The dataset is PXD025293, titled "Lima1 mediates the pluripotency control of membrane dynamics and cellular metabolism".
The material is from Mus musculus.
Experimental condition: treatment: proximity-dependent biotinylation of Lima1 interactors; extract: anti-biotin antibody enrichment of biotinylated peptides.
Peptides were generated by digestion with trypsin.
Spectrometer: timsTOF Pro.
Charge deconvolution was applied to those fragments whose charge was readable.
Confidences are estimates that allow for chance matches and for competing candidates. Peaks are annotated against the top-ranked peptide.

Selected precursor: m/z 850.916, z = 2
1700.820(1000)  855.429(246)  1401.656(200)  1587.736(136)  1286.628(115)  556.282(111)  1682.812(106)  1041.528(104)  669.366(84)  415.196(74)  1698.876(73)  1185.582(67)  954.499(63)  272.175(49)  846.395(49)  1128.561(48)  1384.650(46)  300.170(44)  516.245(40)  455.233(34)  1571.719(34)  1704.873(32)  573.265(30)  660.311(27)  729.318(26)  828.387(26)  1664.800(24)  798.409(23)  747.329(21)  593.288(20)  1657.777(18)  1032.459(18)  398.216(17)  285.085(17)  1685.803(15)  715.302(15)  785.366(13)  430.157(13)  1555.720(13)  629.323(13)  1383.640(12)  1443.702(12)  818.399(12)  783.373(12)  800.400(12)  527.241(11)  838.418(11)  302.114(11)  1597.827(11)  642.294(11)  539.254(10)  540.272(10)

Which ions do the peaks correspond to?
1700.820 is parent+, 855.429 is y8+, 1401.656 is y14+, 1587.736 is y15+, 1286.628 is y13+, 556.282 is y5+, 1041.528 is y10+, 669.366 is y6+, 415.196 is b3+, 1185.582 is y12+, 954.499 is y9+, 272.175 is a2+, 846.395 is b8+, 1128.561 is y11+, 300.170 is b2+, 516.245 is b4+, 455.233 is y4+, 573.265 is b5+, 729.318 is b7-H2O+, 828.387 is b8-H2O+, 798.409 is y7+, 747.329 is b7+, 1032.459 is b10+, 398.216 is y3+, 785.366 is y15-H2O++, 1383.640 is y14-H2O+, 818.399 is a8+, 302.114 is internal-WD, 539.254 is y5-NH3+

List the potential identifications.
LWDTGSSVGEITGHNK, probability 0.99

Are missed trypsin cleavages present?
No site was missed.

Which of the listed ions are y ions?
y3, y4, y5, y6, y7, y8, y9, y10, y11, y12, y13, y14 and y15.

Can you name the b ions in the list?
b2, b3, b4, b5, b7, b8 and b10.

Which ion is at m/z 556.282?
It is y5+ at m/z 556.282: the last 5 residues (TGHNK), charge 1+.